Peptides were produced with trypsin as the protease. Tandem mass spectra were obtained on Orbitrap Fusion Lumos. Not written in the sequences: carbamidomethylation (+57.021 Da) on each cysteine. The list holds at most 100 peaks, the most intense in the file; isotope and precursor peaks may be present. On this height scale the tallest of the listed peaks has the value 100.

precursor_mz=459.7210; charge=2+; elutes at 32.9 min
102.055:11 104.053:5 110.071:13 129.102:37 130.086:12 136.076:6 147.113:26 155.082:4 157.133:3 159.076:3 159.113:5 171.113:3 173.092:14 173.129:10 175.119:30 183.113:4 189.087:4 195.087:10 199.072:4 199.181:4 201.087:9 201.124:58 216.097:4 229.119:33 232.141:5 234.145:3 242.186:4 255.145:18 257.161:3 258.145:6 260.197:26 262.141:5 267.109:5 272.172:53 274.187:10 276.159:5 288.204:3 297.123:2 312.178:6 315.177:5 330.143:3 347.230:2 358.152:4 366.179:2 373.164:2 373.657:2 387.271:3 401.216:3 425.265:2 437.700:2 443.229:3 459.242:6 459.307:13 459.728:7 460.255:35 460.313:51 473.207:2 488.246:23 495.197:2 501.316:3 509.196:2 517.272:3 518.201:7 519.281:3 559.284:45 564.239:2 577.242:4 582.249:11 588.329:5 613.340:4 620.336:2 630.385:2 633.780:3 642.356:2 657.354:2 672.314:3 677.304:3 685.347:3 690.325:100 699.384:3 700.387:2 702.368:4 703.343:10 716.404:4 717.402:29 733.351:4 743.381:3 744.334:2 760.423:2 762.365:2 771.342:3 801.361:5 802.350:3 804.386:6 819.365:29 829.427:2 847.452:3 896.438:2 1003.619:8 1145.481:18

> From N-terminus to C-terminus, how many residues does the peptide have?
Its length is 8 residues.

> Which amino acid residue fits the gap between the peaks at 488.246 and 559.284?
The spacing comes out at 71.038. That corresponds to alanine (A), residue mass 71.037.

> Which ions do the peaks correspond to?
y1 +R (175.119), y2 +P (272.172), y3 +E (401.216), y4 +S (488.246), y5 +A (559.284), y6 +M (690.325), y7 +E (819.365), b2 +VE (229.119), y2-NH3 (255.145), y6-H2O (672.314), y7-H2O (801.361), a2 (201.124), int. AS (159.076), E immonium (102.055), M immonium (104.053)

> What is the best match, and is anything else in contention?
VEMASEPR
Probability: 0.99
Also possible: none close

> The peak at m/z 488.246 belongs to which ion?
What appears at m/z 488.246 is y4, namely the last 4 residues (SEPR), charge 1+.

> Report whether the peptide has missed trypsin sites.
No missed sites.

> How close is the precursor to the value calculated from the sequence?
Referenced to the computed m/z of 459.7211, the error is -0.2 ppm.

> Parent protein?
Succinyl-CoA:3-ketoacid-coenzyme A transferase (g.39555, A0A1B6GFN6, Cuerna arida), residues 171 to 178.